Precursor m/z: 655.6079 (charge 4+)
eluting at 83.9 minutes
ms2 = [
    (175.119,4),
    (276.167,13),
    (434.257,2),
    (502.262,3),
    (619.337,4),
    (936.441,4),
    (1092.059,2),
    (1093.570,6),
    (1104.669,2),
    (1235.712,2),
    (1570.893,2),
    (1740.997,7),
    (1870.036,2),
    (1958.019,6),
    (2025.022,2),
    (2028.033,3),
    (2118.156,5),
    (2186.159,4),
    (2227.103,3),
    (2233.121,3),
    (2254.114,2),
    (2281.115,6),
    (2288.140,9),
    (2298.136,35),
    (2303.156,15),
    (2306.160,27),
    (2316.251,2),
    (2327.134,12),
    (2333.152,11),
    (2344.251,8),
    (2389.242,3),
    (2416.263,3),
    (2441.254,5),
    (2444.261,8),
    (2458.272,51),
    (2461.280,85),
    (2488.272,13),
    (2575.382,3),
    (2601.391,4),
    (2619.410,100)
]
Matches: unassigned
Neutral mass: 2618.402 Da

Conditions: Material from Rattus norvegicus was analysed. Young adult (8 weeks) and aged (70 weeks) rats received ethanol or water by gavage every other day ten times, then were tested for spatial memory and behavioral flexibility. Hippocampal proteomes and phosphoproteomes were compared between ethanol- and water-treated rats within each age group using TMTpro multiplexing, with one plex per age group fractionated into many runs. Conditions of this sample: material: hippocampus; time: aged (70 weeks old at start); tmt mix: ethanol gavage and water gavage rats; fraction: 10. For digestion, trypsin was used. The data come from Q Exactive HF.